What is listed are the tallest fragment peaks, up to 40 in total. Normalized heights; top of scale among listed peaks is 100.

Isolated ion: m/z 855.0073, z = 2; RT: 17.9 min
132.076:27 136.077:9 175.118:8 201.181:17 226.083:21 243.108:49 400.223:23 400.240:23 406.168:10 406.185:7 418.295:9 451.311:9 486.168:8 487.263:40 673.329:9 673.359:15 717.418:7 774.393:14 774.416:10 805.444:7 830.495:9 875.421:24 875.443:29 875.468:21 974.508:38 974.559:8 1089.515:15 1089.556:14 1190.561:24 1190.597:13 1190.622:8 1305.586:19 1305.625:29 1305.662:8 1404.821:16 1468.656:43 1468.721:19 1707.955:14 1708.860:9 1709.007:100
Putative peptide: [+304.2054]-LNNAILAEDK[+304.2054], 0.90
PTMs: an iTRAQ 8-plex tag on the N-terminus and an iTRAQ 8-plex tag on K10 | Error: +1.2 ppm | Intensity explained: 17%
Peak identities:
451.311 y1 +K[+304.2054]
418.295 b1 +[+304.2054]-L
717.418 b4 +NNA
830.495 b5 +I
1709.007 precursor

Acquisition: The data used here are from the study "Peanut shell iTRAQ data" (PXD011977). The origin of the sample is Arachis hypogaea. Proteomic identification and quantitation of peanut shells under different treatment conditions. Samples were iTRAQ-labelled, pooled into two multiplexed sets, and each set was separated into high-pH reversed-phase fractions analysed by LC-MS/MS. Sample conditions: run type: fraction series; material: shell; extract: high-pH reversed-phase peptide fraction; itraq channels: mixed treatment conditions. Proteins were cut into peptides with trypsin. For these measurements the instrument was TripleTOF 5600.